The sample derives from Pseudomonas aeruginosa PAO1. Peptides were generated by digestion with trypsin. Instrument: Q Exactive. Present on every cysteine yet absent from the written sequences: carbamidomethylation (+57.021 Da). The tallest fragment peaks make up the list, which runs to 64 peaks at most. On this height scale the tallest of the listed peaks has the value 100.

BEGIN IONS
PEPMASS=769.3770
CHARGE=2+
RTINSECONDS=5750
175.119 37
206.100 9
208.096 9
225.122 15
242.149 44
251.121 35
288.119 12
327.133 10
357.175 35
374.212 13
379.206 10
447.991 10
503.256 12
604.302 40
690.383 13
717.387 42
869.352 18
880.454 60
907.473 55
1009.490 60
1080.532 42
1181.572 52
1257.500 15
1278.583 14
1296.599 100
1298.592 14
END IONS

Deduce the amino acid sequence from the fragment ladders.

Precursor (2+) at m/z 769.3770: neutral mass 1536.739 Da.

Stepping through the y ions from the C-terminus, beginning from water plus a proton (19.018):
y1 175.119: +156.101 = R
y3 374.212: +199.093 = a gap (could be A + Q, in either order)
y4 503.256: +129.044 = E
y5 604.302: +101.046 = T
y6 717.387: +113.085 = L/I
y7 880.454: +163.067 = Y
y8 1009.490: +129.036 = E
y9 1080.532: +71.042 = A
y10 1181.572: +101.040 = T
y11 1296.599: +115.027 = D
Whole peptide (MH+) minus the last y ion: 241.15 = a gap (could be L/I + Q, in either order)

Reading from the N-terminal end, the b series starts at a proton (1.007):
b2 242.149: +241.142 = a gap (could be L/I + Q, in either order)
b3 357.175: +115.026 = D

These steps get as far as <241.142>DTAEYLTE<199.093>R, leaving the gaps open. Each L may be isoleucine.

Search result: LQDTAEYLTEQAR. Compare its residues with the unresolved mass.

241.142 Da is LQ, whose residues add up to 241.143.
199.093 Da is QA, whose residues add up to 199.096.
Calculated mass 1536.742 Da; observed 1536.739 Da.

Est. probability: 99%
Annotated peaks: 175.119 (y1); 374.212 (y3); 503.256 (y4); 604.302 (y5); 717.387 (y6); 880.454 (y7); 1009.490 (y8); 1080.532 (y9); 1181.572 (y10); 1296.599 (y11); 242.149 (b2); 357.175 (b3); 1278.583 (y11-H2O); 225.122 (b2-NH3); 288.119 (internal-DTA)